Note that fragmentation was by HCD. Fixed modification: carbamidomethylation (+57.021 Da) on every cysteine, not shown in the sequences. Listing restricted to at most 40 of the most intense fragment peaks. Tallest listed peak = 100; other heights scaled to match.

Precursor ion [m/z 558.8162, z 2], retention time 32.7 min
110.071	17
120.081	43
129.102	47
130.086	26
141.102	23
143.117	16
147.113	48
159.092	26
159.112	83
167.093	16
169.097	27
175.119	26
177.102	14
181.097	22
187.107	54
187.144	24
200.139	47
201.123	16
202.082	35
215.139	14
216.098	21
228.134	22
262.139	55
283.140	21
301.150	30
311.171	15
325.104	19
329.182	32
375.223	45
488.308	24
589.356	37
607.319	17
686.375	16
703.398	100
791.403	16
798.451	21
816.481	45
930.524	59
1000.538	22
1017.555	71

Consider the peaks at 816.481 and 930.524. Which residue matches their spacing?
Measured gap 114.043 versus residue mass 114.043: a match to asparagine (N).

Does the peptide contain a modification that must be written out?
Modifications to report: none.

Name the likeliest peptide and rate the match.
VSNINTLLDK (prob. 99%)

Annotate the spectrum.
129.102 = y(1)-H2O; 130.086 = y(1)-NH3; 147.113 = y(1); 159.112 = a(2); 169.097 = b(2)-H2O; 187.107 = b(2); 187.144 = int TL-CO; 200.139 = int NI-CO; 202.082 = int SN; 215.139 = int TL; 216.098 = int NT; 228.134 = int NI; 262.139 = y(2); 283.140 = b(3)-H2O; 301.150 = b(3); 311.171 = int INT-H2O; 329.182 = int INT; 375.223 = y(3); 488.308 = y(4); 589.356 = y(5); 686.375 = y(6)-NH3; 703.398 = y(6); 816.481 = y(7); 930.524 = y(8); 1000.538 = y(9)-NH3; 1017.555 = y(9)

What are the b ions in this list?
b2 and b3.

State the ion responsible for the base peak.
m/z 703.398 is identified as y(6), representing the last 6 residues (NTLLDK), charge 1+.

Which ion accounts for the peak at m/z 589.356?
The identity of the m/z 589.356 peak is y(5): the last 5 residues (TLLDK), charge 1+.

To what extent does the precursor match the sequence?
The deviation from the calculated m/z of 558.8166 is -0.7 ppm.